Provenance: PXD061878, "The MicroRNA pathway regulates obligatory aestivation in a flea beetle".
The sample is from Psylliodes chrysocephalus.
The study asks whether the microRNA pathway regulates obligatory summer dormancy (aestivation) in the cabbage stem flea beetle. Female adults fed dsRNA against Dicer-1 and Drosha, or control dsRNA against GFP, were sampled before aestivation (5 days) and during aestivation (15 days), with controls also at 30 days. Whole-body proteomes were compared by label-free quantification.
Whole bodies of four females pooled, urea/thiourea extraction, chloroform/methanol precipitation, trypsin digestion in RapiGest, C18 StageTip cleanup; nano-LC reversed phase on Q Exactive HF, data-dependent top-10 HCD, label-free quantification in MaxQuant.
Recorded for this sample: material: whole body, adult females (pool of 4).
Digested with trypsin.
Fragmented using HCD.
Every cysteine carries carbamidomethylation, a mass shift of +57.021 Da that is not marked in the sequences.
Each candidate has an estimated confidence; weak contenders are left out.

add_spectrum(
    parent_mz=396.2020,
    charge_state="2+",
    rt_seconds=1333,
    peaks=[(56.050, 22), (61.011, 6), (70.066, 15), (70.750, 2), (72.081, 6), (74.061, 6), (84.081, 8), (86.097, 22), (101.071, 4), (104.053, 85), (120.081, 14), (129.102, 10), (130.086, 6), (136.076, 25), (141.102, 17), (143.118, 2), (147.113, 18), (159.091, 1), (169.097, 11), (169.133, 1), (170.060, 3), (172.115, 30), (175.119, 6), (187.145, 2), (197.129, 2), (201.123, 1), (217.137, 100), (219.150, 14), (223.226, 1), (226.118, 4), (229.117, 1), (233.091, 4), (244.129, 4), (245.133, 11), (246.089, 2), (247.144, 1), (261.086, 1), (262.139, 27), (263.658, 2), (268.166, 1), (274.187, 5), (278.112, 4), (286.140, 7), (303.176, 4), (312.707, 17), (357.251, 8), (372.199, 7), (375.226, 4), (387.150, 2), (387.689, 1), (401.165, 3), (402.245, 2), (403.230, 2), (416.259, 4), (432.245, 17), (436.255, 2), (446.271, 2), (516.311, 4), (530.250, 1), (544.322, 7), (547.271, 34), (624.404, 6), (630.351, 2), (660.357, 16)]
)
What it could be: {"MLDGIDK": "99%"}
PTMs: none
Chemical formula: C33H58N8O12S
Mass error: -0.1 ppm
Matched intensity: 57%
Bond coverage: 6 of 6
From protein: Uncharacterized protein (PSYICH_LOCUS2975, A0A9P0CKX7)
Location: 213-219
Precursor neutral mass: 790.389 Da
Order not fixed by the main ion series: none
Ions assigned: immonium K-NH3 at 84.08; immonium L/I at 86.10; immonium M at 104.05; y1-H2O at 129.10; y1-NH3 at 130.09; y1 at 147.11; int. LD-CO at 201.12; a2 at 217.14; int. LD at 229.12; y2-H2O at 244.13; b2 at 245.13; y2 at 262.14; int. LDG at 286.14; y3 at 375.23; precursor-NH3++ at 387.69; int. DGID at 401.17; y4 at 432.25; y5-NH3 at 530.25; y5 at 547.27; y6 at 660.36